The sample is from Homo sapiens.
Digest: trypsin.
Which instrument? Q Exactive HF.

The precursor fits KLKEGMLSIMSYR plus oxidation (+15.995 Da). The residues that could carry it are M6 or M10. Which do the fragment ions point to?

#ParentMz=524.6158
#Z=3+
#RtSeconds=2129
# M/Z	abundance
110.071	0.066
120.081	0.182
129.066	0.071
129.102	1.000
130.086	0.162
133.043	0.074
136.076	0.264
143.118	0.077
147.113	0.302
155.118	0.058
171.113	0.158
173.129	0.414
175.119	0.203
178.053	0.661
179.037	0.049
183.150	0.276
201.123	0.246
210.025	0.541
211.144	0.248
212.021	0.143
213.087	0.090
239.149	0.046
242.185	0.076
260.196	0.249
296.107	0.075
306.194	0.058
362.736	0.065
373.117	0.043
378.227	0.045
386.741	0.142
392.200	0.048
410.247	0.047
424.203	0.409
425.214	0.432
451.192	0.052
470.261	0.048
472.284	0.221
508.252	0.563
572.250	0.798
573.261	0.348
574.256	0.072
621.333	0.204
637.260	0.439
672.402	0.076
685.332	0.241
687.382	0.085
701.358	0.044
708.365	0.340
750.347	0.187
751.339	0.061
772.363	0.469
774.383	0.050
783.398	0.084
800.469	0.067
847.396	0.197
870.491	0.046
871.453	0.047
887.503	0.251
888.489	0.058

The site of modification is M10; the peptide is KLKEGMLSIM[+15.9949]SYR. y4 at 572.250, y6 at 772.363 and b8 at 887.503: consistent with M10, not with M6.

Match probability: 99%
Matched peaks: 136.076 -> imm. Y, 175.119 -> y1, 242.185 -> b2, 425.214 -> y3, 508.252 -> y4-CH4SO, 572.250 -> y4, 621.333 -> y5-CH4SO, 685.332 -> y5, 687.382 -> b6, 708.365 -> y6-CH4SO, 772.363 -> y6, 800.469 -> b7, 887.503 -> b8